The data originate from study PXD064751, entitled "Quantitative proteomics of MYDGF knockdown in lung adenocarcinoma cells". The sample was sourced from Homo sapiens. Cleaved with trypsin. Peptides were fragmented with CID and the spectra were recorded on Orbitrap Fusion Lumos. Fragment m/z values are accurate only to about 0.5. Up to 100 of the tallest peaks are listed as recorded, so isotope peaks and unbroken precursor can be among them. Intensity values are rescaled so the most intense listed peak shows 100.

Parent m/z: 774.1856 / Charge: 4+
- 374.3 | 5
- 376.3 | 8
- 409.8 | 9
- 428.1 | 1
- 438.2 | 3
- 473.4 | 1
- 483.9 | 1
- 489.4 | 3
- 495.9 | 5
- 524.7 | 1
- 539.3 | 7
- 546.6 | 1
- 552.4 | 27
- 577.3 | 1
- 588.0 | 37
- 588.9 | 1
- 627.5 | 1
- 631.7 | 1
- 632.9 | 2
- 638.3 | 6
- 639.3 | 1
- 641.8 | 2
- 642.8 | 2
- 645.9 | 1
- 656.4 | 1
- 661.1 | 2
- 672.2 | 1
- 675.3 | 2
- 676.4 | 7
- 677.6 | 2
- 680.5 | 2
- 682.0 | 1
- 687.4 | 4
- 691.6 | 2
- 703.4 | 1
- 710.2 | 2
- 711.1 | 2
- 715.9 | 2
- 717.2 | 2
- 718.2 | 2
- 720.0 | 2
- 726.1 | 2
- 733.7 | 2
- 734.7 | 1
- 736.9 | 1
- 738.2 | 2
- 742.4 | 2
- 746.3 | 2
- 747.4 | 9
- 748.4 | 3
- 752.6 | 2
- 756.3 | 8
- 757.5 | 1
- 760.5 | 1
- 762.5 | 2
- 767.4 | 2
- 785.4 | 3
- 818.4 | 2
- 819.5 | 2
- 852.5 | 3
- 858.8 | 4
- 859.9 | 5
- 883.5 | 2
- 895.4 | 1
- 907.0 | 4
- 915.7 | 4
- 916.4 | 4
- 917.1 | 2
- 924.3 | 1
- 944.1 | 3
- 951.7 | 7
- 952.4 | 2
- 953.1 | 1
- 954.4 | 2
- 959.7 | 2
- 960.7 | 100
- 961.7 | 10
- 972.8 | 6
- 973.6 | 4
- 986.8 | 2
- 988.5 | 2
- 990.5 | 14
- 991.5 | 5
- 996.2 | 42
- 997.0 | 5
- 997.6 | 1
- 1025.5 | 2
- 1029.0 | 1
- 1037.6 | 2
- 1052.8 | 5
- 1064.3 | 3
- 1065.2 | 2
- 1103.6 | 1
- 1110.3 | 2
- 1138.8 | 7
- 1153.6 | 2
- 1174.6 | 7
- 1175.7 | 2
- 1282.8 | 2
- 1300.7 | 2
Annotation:
mz,ion
376.3,y1
539.3,y2
638.3,y3
1037.6,y7
632.9,y10^2+
960.7,y16^2+
996.2,y17^2+
1052.8,y18^2+
1110.3,y19^2+
1138.8,y20^2+
676.4,b4
747.4,b5
818.4,b6
409.8,b6^2+
990.5,b8
552.4,b9^2+
588.0,b10^2+
785.4,b14^2+
944.1,b17^2+
639.3,y3 isotope
677.6,b4 isotope
748.4,b5 isotope
991.5,b8 isotope
First choice: (tmt)-LAYVAAGDLAPINAFIGGLAAQEVM(diox)K(tmt)
Chance of being right: 0.90
Modified residues: a TMT 6/10/11-plex tag on the N-terminus, dioxidation on M25 and a TMT 6/10/11-plex tag on K26; Theoretical neutral mass: 3092.6986 Da; Error: +4.7 ppm; Cleavages seen: 14 of 25; Organism: Homo sapiens; Neutral mass: 3092.713 Da; Residues whose order the peaks leave open: L1-V4, P11-A14, F15-I16, G18-L19, A20-E23